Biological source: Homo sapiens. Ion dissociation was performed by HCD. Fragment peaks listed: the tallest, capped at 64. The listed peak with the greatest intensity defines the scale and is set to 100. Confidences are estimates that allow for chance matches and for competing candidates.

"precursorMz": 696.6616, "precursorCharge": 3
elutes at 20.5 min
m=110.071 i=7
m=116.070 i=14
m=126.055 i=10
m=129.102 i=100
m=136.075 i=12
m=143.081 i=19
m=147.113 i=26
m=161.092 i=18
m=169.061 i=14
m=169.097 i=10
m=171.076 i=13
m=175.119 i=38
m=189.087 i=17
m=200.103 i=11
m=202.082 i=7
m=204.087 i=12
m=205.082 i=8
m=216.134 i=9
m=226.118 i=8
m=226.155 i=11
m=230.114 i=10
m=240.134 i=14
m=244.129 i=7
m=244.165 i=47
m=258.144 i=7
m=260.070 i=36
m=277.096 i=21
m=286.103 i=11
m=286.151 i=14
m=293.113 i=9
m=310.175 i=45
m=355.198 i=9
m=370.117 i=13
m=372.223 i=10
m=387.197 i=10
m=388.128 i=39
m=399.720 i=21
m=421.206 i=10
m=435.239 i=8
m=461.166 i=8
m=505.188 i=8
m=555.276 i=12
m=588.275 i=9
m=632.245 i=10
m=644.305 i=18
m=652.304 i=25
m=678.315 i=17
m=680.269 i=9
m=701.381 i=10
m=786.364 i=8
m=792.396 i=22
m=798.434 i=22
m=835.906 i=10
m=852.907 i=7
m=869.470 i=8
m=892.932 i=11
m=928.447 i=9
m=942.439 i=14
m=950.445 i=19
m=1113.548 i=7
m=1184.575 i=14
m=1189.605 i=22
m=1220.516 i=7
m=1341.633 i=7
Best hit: STDNSPSSKAEDAPAKEEPK
Probability correct: 99%
Chemical formula: C85H138N24O37
Monoisotopic mass: 2086.9655 Da
Mass error: -1.2 ppm
Explained intensity: 43%
Bonds covered: 11 of 19
Taxon: Homo sapiens
Measured neutral mass: 2086.963 Da
Stretches of unproven order: S1-T2, P6-K9, E11-D12, A15-E18
Marked peaks:
147.113 y1
244.165 y2
701.381 y6
798.434 y7
399.720 y7++
869.470 y8
435.239 y8++
1113.548 y10
1184.575 y11
792.396 y15++
835.906 y16++
892.932 y17++
950.445 y18++
189.087 b2
505.188 b5
129.102 y1-H2O
226.155 y2-H2O
355.198 y3-H2O
171.076 b2-H2O
286.103 b3-H2O
161.092 a2
240.134 int(APA)
555.276 int(PAKEE)